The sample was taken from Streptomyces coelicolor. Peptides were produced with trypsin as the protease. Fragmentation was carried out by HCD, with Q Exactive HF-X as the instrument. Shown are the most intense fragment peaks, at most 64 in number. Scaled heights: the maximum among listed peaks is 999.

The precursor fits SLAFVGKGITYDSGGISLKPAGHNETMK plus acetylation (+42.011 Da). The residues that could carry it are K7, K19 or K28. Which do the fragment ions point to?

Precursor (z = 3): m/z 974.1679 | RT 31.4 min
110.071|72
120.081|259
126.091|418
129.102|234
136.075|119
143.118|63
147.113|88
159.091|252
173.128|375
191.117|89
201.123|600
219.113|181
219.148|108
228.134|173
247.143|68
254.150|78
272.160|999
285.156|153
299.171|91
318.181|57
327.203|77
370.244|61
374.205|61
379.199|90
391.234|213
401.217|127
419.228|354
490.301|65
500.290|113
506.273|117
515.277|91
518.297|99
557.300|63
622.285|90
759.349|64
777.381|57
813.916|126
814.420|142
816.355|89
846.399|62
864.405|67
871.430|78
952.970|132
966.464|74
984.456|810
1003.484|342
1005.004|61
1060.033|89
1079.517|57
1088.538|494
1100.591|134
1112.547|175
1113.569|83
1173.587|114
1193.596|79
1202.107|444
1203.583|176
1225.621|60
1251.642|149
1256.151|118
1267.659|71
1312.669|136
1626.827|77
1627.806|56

Answer: K7 (SLAFVGK[Acetyl]GITYDSGGISLKPAGHNETMK). A modification at K7 accounts for y19++ at 1003.484, y21++ at 1088.538 and y10 at 1112.547, whereas one at K19 does not. Checked against y9 at 984.456, y19++ at 1003.484 and y21++ at 1088.538: K7 fits, no fit for K28.

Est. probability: 0.99
Ion assignments: 110.071 is H immonium, 120.081 is F immonium, 126.091 is K(ac)-NH3 immonium, 129.102 is y1-H2O, 136.075 is Y immonium, 143.118 is K(ac) immonium, 147.113 is y1, 173.128 is a2, 191.117 is internal AF-CO, 201.123 is b2, 219.113 is internal AF, 219.148 is internal FV-CO, 228.134 is internal GK[Acetyl], 247.143 is internal FV, 254.150 is b3-H2O, 272.160 is b3, 285.156 is internal GK[Acetyl]G, 318.181 is internal AFV, 327.203 is internal VGK[Acetyl], 379.199 is y3, 391.234 is a4, 401.217 is b4-H2O, 419.228 is b4, 490.301 is a5, 500.290 is b5-H2O, 518.297 is b5, 622.285 is y5, 759.349 is y6, 813.916 is y16++, 814.420 is y16++ isotope, 871.430 is y17++, 952.970 is y18++, 984.456 is y9, 1003.484 is y19++, 1060.033 is y20++, 1088.538 is y21++, 1112.547 is y10, 1173.587 is y22++, 1193.596 is y23-NH3++, 1202.107 is y23++, 1225.621 is y11, 1251.642 is y24++, 1312.669 is y12, 1626.827 is y16